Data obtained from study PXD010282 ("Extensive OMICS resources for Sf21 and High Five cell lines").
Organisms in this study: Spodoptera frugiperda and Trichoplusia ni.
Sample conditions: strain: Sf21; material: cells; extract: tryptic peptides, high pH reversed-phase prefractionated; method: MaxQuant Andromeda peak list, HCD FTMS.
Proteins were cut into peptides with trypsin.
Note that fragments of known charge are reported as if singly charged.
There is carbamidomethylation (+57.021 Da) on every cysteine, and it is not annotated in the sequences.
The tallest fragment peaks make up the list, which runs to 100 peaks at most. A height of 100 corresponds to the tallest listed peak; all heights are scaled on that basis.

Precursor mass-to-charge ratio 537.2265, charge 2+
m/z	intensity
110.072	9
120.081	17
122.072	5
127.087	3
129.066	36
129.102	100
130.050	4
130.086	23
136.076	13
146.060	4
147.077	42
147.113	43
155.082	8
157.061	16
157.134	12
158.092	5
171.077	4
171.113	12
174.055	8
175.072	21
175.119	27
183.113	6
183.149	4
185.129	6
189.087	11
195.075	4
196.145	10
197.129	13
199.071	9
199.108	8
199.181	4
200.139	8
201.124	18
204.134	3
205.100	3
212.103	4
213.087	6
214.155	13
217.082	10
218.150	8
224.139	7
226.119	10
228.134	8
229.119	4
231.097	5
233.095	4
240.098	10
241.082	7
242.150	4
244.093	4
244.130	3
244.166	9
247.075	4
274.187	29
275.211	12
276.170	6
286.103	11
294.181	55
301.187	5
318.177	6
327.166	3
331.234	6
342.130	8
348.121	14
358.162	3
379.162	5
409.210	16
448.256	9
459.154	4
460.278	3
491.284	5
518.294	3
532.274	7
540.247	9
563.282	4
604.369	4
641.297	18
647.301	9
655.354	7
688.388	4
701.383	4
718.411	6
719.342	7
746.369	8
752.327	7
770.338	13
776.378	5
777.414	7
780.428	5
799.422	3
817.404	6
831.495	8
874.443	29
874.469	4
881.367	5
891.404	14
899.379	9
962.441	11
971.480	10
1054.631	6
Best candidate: SSEETMDFK
Estimated confidence: almost certain, 99%
Alternative assignments: none in contention
Modifications: none
Elemental formula: C44H68N10O19S
Calculated monoisotopic mass: 1072.4383 Da
Precursor mass error: +0.1 ppm
Cleavages seen: 7 of 8
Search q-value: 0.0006
Precursor neutral mass: 1072.438 Da
Fragment matches: 120.081 [Imm-F], 129.102 [y(1)-H2O], 130.086 [y(1)-NH3], 147.077 [a(2)], 147.113 [y(1)], 157.061 [b(2)-H2O], 175.072 [b(2)], 276.170 [y(2)-H2O], 286.103 [b(3)-H2O], 294.181 [y(2)], 348.121 [int. TMD], 409.210 [y(3)], 540.247 [y(4)], 641.297 [y(5)], 752.327 [y(6)-H2O], 770.338 [y(6)], 881.367 [y(7)-H2O], 899.379 [y(7)]